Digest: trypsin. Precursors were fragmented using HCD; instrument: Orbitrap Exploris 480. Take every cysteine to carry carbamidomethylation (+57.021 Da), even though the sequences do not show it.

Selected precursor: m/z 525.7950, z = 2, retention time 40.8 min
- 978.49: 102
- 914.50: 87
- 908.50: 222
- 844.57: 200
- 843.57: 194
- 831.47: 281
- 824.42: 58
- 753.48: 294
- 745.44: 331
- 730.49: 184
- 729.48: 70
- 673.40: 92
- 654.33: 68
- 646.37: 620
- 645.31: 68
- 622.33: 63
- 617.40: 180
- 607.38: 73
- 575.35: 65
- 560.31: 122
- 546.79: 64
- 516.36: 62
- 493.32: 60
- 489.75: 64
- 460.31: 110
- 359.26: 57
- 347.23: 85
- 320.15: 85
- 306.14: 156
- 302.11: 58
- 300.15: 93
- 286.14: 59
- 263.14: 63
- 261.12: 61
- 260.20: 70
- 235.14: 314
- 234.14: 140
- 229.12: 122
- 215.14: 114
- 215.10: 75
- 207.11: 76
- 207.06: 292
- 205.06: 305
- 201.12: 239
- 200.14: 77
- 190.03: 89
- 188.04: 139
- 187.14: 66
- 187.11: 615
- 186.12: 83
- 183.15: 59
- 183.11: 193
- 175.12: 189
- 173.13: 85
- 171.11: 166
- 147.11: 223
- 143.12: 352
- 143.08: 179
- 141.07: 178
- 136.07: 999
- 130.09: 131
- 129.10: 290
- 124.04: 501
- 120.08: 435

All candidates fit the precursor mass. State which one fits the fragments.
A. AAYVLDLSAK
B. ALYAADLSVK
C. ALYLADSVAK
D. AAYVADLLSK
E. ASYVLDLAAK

D: AAYVADLLSK. Looking at matched b and y ions, we get 6 for A, 1 for B, 1 for C, 9 for D and 1 for E.

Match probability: 0.99
Peak assignments: 129.10 is y1-H2O, 130.09 is y1-NH3, 136.07 is Imm-Y, 143.08 is b2, 147.11 is y1, 234.14 is y2, 286.14 is internal VAD, 300.15 is internal ADL, 306.14 is b3, 347.23 is y3, 460.31 is y4, 646.37 is y6, 745.44 is y7, 908.50 is y8